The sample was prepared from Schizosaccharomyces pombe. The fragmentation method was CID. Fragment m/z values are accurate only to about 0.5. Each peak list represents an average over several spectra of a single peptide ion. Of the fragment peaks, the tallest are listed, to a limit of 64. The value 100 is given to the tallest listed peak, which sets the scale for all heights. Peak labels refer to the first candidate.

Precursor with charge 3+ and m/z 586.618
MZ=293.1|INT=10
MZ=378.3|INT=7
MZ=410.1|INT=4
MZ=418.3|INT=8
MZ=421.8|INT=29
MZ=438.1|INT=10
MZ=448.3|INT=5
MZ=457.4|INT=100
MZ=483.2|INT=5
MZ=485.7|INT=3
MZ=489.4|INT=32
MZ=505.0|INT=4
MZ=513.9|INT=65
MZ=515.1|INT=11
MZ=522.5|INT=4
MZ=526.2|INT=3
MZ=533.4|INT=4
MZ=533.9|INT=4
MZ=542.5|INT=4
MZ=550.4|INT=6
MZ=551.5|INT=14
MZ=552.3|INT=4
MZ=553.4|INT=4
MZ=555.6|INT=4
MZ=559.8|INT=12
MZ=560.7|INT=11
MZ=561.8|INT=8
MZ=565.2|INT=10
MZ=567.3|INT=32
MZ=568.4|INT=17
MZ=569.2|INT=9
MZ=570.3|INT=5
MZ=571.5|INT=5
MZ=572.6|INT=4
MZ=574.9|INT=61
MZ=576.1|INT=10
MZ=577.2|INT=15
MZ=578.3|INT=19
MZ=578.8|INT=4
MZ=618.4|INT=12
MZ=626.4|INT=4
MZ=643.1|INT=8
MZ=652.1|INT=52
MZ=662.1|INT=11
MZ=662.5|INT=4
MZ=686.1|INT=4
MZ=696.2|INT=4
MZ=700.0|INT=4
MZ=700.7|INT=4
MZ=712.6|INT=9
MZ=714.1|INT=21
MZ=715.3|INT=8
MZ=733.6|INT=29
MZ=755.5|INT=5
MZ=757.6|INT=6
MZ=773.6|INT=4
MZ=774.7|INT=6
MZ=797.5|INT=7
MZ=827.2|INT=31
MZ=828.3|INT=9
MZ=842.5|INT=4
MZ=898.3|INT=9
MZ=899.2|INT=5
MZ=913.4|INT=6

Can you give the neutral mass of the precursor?
The neutral mass is 1756.832 Da, from (m/z − 1.00728) × 3.

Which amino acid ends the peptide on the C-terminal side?
K = lysine.

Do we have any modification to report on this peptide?
The answer is no.

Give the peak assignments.
418.3 y4+, 489.4 y5+, 618.4 y6+, 755.5 y7+, 378.3 y7++, 842.5 y8+, 421.8 y8++, 913.4 y9+, 457.4 y9++, 513.9 y10++, 652.1 y12++, 733.6 y13++, 293.1 b2+, 438.1 b3-H2O+, 567.3 b4-H2O+, 662.1 b11-H2O++

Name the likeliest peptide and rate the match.
EYYEFLASHEASAIK 99%

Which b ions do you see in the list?
b2.

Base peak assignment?
You are looking at y9++ at m/z 457.4, which corresponds to the last 9 residues (ASHEASAIK), charge 2+.